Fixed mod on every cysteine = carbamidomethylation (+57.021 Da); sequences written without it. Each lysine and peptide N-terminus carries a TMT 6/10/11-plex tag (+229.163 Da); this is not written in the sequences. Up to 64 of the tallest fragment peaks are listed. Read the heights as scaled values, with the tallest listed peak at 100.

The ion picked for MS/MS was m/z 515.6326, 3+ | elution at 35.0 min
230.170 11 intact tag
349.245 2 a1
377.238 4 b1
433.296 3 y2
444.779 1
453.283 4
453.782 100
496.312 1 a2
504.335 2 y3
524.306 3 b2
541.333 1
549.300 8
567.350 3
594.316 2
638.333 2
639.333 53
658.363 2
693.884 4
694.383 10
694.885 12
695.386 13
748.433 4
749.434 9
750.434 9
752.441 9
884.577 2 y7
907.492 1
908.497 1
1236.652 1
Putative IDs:
  FFDPLGLAGK plus a sodium ion in place of a proton (+21.982 Da), site not determined - 40%
  something else - 60%
Neutral mass: 1543.876 Da

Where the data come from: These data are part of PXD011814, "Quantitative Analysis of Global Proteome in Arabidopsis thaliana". organism=Arabidopsis thaliana. The proteins had been digested by trypsin. Instrument and fragmentation method: Q Exactive, HCD.